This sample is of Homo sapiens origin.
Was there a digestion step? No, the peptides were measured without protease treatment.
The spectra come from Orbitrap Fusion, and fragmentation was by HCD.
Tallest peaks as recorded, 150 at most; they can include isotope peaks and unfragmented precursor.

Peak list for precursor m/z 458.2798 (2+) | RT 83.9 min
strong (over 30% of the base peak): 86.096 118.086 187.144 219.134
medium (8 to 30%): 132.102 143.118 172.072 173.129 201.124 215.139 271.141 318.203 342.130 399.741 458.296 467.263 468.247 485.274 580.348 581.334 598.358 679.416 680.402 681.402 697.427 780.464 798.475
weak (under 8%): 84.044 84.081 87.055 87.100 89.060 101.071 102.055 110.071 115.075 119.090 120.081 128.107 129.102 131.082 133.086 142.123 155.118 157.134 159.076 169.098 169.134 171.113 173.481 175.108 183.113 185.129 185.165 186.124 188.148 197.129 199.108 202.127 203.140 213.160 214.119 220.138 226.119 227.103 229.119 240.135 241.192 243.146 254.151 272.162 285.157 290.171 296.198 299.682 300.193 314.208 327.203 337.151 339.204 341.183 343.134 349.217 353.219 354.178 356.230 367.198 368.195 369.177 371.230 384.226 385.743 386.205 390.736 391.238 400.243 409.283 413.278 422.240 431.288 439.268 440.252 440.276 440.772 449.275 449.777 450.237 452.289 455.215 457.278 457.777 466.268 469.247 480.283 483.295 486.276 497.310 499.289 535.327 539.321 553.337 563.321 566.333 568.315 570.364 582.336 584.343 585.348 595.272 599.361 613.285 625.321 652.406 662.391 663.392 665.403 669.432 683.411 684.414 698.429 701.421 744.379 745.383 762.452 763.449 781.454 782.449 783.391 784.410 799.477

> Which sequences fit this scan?
TLGNVLVTV, probability 0.99

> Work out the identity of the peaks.
219.134 -> y(2), 86.096 -> immonium L/I, 118.086 -> y(1), 187.144 -> a(2), 697.427 -> b(7), 680.402 -> b(7)-NH3, 201.124 -> y(2)-H2O, 215.139 -> b(2), 485.274 -> b(5), 598.358 -> b(6), 172.072 -> internal GN, 271.141 -> internal GNV, 143.118 -> internal LG-CO, 468.247 -> b(5)-NH3, 798.475 -> b(8), 581.334 -> b(6)-NH3, 580.348 -> b(6)-H2O, 679.416 -> b(7)-H2O, 467.263 -> b(5)-H2O, 318.203 -> y(3), 780.464 -> b(8)-H2O, 681.402 -> b(7)-NH3 iso1, 698.429 -> b(7) iso1, 285.157 -> internal LGN, 781.454 -> b(8)-NH3, 449.275 -> prec-H2O²⁺, 384.226 -> internal LGNV, 220.138 -> y(2) iso1, 683.411 -> y(7)-H2O, 386.205 -> b(4), 431.288 -> y(4), 171.113 -> internal LG, 213.160 -> internal VL, 599.361 -> b(6) iso1, 457.278 -> a(5), 449.777 -> prec-H2O²⁺ iso1, 185.165 -> internal VL-CO, 87.055 -> immonium N, 314.208 -> internal LVT, 486.276 -> b(5) iso1, 186.124 -> internal NV-CO, 119.090 -> y(1) iso1, 87.100 -> immonium L/I iso1, 799.477 -> b(8) iso1, 669.432 -> a(7), 197.129 -> b(2)-H2O, 413.278 -> y(4)-H2O, 188.148 -> a(2) iso1, 214.119 -> internal NV, 300.193 -> y(3)-H2O, 684.414 -> y(7)-H2O iso1, 272.162 -> b(3), 570.364 -> a(6), 296.198 -> internal LVT-H2O, 701.421 -> y(7), 369.177 -> b(4)-NH3, 582.336 -> b(6)-NH3 iso1, 368.195 -> b(4)-H2O, 254.151 -> b(3)-H2O, 202.127 -> y(2)-H2O iso1, 327.203 -> internal NVL, 469.247 -> b(5)-NH3 iso1

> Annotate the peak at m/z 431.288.
The ion observed at m/z 431.288 is y(4). It represents the last 4 residues (LVTV), charge 1+.

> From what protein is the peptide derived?
Exocyst complex component 1 (EXOC1, Q9NV70), residues 635 to 643.